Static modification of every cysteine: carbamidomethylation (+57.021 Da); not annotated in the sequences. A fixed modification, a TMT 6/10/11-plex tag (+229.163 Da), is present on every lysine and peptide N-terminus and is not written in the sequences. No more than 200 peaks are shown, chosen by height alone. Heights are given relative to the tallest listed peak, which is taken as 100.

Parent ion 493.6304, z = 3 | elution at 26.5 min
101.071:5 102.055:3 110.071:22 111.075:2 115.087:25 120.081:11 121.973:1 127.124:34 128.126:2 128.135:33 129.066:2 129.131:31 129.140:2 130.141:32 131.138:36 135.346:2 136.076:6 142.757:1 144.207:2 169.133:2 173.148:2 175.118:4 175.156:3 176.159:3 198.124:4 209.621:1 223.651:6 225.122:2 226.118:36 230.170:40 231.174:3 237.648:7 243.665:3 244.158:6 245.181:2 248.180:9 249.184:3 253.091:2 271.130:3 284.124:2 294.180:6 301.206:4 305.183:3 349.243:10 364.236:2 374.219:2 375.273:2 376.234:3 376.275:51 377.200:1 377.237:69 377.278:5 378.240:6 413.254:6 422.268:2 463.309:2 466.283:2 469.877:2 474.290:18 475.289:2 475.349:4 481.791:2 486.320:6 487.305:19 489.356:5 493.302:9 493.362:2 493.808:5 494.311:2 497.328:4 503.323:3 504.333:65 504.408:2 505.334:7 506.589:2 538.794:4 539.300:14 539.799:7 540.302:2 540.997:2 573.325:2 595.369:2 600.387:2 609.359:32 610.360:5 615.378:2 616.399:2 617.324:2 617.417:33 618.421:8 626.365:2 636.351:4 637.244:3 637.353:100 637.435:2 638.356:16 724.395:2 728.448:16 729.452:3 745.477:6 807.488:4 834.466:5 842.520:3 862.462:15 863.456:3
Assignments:
m/z 637.353: b3
m/z 377.237: b1
m/z 504.333: y2
m/z 376.275: y1
m/z 230.170: whole tag
m/z 131.138: reporter ion
m/z 226.118: int. PQ
m/z 127.124: reporter ion
m/z 128.135: reporter ion
m/z 617.417: y3
m/z 130.141: reporter ion
m/z 609.359: a3
m/z 129.131: reporter ion
m/z 487.305: y2-NH3
m/z 474.290: b2
m/z 728.448: y4-NH3
m/z 638.356: b3 isotope
m/z 862.462: b5
m/z 120.081: imm(F)
m/z 349.243: a1
m/z 618.421: y3 isotope
m/z 505.334: y2 isotope
m/z 413.254: y5-NH3^2
m/z 136.076: imm(Y)
m/z 486.320: y2-H2O
m/z 244.158: y2-NH3^2
m/z 378.240: b1 isotope
m/z 745.477: y4
m/z 834.466: a5
m/z 101.071: imm(Q)
m/z 377.278: y1 isotope
m/z 610.360: a3 isotope
m/z 198.124: int. PQ-CO
m/z 729.452: y4-NH3 isotope
m/z 231.174: whole tag isotope
m/z 842.520: y5
m/z 129.140: reporter ion
m/z 600.387: y3-NH3
m/z 475.289: b2 isotope
m/z 128.126: reporter ion
Leading candidate: FPYPQIQK, very high
Molecular formula: C66[13C]8H113N13[15N]2O16; Mass error: -0.3 ppm; Bonds covered: 7 of 7; Neutral mass: 1477.869 Da; Order not fixed by the main ion series: none

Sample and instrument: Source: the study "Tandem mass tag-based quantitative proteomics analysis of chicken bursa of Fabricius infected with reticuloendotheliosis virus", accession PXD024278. Sampled organism(s): Gallus gallus. Recorded for this sample: strain: specific-pathogen-free chicken; material: bursa of Fabricius; fraction: 5. Digestion of the proteins employed trypsin. Fragmentation was carried out by HCD, with Q Exactive Plus as the instrument.